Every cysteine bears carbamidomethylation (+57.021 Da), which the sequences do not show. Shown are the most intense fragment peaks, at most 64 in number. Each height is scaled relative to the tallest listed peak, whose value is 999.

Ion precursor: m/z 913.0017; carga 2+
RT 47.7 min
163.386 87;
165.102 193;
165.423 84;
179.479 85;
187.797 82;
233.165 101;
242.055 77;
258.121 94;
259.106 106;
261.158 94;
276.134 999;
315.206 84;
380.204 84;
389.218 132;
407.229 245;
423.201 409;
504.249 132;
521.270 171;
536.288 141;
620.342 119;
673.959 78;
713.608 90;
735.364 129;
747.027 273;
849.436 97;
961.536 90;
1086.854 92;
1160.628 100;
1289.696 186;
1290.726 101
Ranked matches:
#1 FQFIIQSLLDVNPYK (prob. 0.99)
PTMs: none | Elemental formula: C88H133N19O23 | Theoretical neutral mass: 1823.9822 Da | Explained intensity: 66% | Backbone bonds with an ion: 8 of 14 | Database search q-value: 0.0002 | Species: Toxoplasma gondii | Stretches of unproven order: F1-Q2, I5-S7, P13-K15
Peaks accounted for:
233.165,internal-FI-CO
258.121,b2-H2O
259.106,b2-NH3
261.158,internal-FI
276.134,b2
389.218,y3-H2O
407.229,y3
423.201,b3
504.249,y4-NH3
521.270,y4
536.288,b4
620.342,y5
735.364,y6
961.536,y8
1289.696,y11

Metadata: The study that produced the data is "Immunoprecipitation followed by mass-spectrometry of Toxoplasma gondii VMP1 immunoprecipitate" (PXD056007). This one is from Toxoplasma gondii RH. Sample conditions: strain: RH TIR1; material: tachyzoites grown in human foreskin fibroblasts; genotype: VMP1 auxin-inducible degron, HA-tagged; treatment: no auxin (IAA); time: 48 h post-infection; extract: anti-HA immunoprecipitate. Peptides were produced with trypsin as the protease. Peptides were fragmented with HCD and the spectra were recorded on Q Exactive HF.